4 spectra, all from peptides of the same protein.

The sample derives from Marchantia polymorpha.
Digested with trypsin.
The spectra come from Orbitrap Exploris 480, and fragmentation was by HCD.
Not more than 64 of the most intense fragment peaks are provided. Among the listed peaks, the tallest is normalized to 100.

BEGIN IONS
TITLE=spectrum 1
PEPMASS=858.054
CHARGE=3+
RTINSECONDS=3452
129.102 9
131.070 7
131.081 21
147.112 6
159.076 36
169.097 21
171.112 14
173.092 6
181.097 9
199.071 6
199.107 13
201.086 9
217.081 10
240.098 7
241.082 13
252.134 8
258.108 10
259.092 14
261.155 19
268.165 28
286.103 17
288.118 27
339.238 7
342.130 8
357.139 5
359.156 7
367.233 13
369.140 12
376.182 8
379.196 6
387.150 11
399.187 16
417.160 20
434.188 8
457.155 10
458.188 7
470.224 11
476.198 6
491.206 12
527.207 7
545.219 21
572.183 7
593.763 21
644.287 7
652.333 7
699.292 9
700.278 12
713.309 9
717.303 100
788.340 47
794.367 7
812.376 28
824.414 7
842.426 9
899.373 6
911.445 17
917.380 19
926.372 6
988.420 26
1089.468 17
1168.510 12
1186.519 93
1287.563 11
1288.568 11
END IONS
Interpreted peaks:
129.102	y1-H2O+
131.081	y2++
147.112	y1+
159.076	b2+
169.097	internal PA
171.112	internal AV
173.092	internal AT
181.097	internal TP-H2O
199.071	internal SE-H2O
199.107	internal TP
201.086	internal AE
217.081	internal SE
240.098	internal EQ-H2O
241.082	internal EE-H2O
258.108	internal EQ
259.092	internal EE
261.155	y2+
268.165	internal PAV
288.118	b3+
342.130	internal PED
359.156	y6++
367.233	internal PAVV
369.140	internal EEQ-H2O
376.182	y3+
387.150	internal EEQ
399.187	internal PTAE
417.160	b4+
457.155	internal PEDD
458.188	internal AEEQ
470.224	internal PTAEA
491.206	y4+
527.207	b5-H2O+
545.219	b5+
593.763	y11++
644.287	y12++
699.292	y6-H2O+
700.278	y6-NH3+
713.309	b7+
717.303	y6+
788.340	y7+
794.367	b8-H2O+
812.376	b8+
899.373	y8-H2O+
911.445	b9+
917.380	y8+
988.420	y9+
1089.468	y10+
1168.510	y11-H2O+
1186.519	y11+
1287.563	y12+
1288.568	y12+ 13C
Interpretation: SAEEQPAVVSESATPTAEAPEDDNK
Confidence in the match: 99%

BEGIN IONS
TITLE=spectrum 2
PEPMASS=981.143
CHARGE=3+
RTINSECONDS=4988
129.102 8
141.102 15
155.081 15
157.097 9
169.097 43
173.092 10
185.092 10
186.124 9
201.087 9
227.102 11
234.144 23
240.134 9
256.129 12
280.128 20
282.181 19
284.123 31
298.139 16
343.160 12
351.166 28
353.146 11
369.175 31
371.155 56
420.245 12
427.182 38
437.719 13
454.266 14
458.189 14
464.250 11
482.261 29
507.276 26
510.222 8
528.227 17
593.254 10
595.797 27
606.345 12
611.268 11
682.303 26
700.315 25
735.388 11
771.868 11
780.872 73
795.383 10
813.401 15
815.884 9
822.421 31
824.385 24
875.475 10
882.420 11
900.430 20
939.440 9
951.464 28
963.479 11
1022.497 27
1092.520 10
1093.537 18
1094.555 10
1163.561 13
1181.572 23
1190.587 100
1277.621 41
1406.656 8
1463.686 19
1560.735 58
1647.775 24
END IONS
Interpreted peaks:
129.102	y1-H2O+
141.102	internal AP-CO
155.081	internal PG
157.097	internal SP-CO
169.097	internal AP
173.092	a2+
185.092	internal SP
201.087	b2+
227.102	internal PE
234.144	y2+
240.134	internal APA
256.129	internal SPA
280.128	b3-H2O+
282.181	internal PAL
284.123	internal PGE
298.139	b3+
351.166	b4-H2O+
369.175	b4+
371.155	internal SPGE
420.245	y4+
427.182	internal PEAE
454.266	a5+
464.250	b5-H2O+
482.261	b5+
507.276	y5+
528.227	internal PEAET
595.797	y12++
606.345	y6+
735.388	y7+
771.868	y16-H2O++
780.872	y16++
822.421	y8+
824.385	y17++
951.464	y9+
1022.497	y10+
1092.520	b11-H2O+
1093.537	y11+
1163.561	b12-H2O+
1181.572	b12+
1190.587	y12+
1277.621	y13+
1406.656	y14+
1463.686	y15+
1560.735	y16+
1647.775	y17+
Interpretation: EAPALPEAETTAISPGESPAAESEVSSVSK
Confidence in the match: 99%

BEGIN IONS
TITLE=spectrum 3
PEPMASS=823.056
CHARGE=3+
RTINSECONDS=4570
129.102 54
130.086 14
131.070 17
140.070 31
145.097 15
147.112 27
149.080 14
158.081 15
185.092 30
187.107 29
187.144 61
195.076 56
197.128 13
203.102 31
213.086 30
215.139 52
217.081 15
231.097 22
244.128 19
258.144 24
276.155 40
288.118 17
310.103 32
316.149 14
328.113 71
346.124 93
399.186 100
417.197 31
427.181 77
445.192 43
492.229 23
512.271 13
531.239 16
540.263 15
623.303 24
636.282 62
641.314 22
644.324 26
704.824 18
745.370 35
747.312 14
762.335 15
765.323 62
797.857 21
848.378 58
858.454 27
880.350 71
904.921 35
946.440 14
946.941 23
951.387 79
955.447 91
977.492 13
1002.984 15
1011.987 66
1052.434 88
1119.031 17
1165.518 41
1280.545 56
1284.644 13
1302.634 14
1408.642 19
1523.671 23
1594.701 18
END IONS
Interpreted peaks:
129.102	y1-H2O+
130.086	y1-NH3+
147.112	y1+
187.144	internal IT-CO
197.128	internal IT-H2O
203.102	y3++
213.086	b2-H2O+
215.139	internal IT
217.081	internal TD
231.097	b2+
244.128	internal DK
258.144	y2-H2O+
276.155	y2+
288.118	internal TAD
316.149	internal TDV
328.113	b3-H2O+
346.124	b3+
417.197	a4+
427.181	b4-H2O+
445.192	b4+
492.229	y4+
540.263	b5-H2O+
636.282	y6+
641.314	b6-H2O+
704.824	y13++
747.312	y7-H2O+
762.335	y14++
765.323	y7+
797.857	y15++
848.378	y16++
880.350	y8+
904.921	y17++
946.440	y18-H2O++
946.941	y18-H2O++ 13C
951.387	y9+
955.447	y18++
1002.984	y19-H2O++
1011.987	y19++
1052.434	y10+
1119.031	y21++
1165.518	y11+
1280.545	y12+
1302.634	b12+
1408.642	y13+
1523.671	y14+
1594.701	y15+
Interpretation: ETDVITLTADKDLTADEGSSEEK
Confidence in the match: 99%

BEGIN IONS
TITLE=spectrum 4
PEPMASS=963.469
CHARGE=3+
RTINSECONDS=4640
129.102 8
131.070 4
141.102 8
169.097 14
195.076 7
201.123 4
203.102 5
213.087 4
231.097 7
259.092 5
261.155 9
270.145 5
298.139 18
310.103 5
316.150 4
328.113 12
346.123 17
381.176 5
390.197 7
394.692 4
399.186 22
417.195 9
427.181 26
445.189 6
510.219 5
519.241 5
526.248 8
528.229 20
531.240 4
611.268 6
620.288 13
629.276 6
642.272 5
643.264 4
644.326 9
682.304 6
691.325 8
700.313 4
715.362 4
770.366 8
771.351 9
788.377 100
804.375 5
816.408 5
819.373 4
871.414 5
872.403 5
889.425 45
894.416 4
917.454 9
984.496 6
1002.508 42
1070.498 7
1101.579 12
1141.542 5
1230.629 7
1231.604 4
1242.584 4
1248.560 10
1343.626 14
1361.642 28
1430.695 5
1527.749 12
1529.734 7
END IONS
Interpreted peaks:
129.102	y1-H2O+
141.102	internal PA-CO
169.097	internal PA
201.123	internal VT
203.102	a2+
213.087	b2-H2O+
231.097	b2+
259.092	internal EE
261.155	y2+
270.145	internal TPA
298.139	internal PAE
316.150	internal TDV
328.113	b3-H2O+
346.123	b3+
390.197	y3+
394.692	y7++
399.186	internal PATE
417.195	a4+
427.181	b4-H2O+
445.189	b4+
519.241	y4+
526.248	internal PAEEV
528.229	b5-H2O+
620.288	y5+
629.276	b6-H2O+
642.272	internal PATEEN
691.325	y6+
700.313	b7-H2O+
770.366	y7-H2O+
771.351	y7-NH3+
788.377	y7+
819.373	b8+
871.414	y8-H2O+
872.403	b9-H2O+
889.425	y8+
894.416	b17++
984.496	y9-H2O+
1002.508	y9+
1101.579	y10+
1230.629	y11+
1248.560	b12+
1343.626	b13-H2O+
1361.642	b13+
1430.695	y13+
1527.749	y14+
1529.734	b15+
Interpretation: ETDVTTATADKDLPAEEVLTPATEENK
Confidence in the match: 99%

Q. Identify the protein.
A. Uncharacterized protein (MARPO_0081s0068, A0A2R6WKH0).